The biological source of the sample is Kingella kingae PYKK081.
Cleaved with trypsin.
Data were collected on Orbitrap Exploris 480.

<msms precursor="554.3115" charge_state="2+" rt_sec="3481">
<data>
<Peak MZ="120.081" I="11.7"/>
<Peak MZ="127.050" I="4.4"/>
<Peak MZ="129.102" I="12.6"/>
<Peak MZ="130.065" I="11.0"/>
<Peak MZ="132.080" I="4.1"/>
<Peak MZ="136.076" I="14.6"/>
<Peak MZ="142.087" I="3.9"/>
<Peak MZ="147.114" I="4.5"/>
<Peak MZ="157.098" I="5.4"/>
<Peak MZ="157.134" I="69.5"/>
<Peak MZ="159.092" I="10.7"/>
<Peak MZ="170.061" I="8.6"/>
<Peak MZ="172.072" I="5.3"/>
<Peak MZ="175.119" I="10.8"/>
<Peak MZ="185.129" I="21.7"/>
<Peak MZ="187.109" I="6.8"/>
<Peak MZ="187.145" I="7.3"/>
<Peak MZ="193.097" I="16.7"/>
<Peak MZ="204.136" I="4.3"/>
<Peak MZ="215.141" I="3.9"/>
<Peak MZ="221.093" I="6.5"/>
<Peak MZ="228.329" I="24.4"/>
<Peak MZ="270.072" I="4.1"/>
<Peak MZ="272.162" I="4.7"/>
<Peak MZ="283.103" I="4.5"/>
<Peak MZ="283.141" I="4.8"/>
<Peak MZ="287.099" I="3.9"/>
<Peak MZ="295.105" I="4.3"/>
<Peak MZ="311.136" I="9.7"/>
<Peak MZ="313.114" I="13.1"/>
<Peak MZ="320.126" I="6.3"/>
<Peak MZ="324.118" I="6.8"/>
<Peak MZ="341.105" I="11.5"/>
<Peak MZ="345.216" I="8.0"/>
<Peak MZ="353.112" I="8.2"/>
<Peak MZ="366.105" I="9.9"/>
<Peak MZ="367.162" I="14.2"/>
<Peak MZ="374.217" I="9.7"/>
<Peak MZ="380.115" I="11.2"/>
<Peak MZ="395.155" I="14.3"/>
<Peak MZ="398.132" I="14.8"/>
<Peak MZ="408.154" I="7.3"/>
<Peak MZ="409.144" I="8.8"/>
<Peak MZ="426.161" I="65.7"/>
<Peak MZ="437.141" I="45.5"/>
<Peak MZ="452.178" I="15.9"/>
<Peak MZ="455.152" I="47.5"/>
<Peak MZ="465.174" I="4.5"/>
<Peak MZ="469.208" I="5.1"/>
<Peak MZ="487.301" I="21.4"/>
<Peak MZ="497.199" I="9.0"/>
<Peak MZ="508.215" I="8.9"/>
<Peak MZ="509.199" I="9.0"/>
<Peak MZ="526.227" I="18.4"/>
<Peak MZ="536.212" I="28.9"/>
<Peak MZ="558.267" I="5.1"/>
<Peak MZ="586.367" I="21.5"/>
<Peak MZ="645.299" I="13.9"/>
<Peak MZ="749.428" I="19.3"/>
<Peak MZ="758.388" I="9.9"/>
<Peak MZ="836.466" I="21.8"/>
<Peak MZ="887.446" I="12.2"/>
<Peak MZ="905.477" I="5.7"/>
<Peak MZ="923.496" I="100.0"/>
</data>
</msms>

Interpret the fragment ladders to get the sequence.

The precursor has m/z 554.3115 and charge 2+, which gives a neutral mass of 1106.608 Da.

y ions, from the C-terminus, starting at water plus a proton (19.018):
y1 175.119: +156.101 = R
y3 374.217: +199.098 = possibly A + Q
y4 487.301: +113.084 = L/I
y5 586.367: +99.066 = V
y6 749.428: +163.061 = Y
y7 836.466: +87.038 = S
y8 923.496: +87.030 = S
What is left from the last y ion to MH+: 184.12 = possibly A + L/I

Series: b; read from: N-terminus; start: a proton (1.007):
b2 185.129: +184.122 = possibly A + L/I
b3 272.162: +87.033 = S

Result: [184.122 Da]SSYVL[199.098 Da]R, incomplete where a mass is shown. L = Leu or Ile.

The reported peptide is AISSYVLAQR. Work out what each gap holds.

184.122 Da is AI, whose residues add up to 184.121.
199.098 Da is AQ, whose residues add up to 199.096.
Calculated mass 1106.608 Da; observed 1106.608 Da.

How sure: 99%
Identified fragments:
imm(Y): 136.076
a2: 157.134
y1: 175.119
b2: 185.129
b3: 272.162
y3: 374.217
y4: 487.301
y5: 586.367
y6: 749.428
y7: 836.466
y8-18: 905.477
y8: 923.496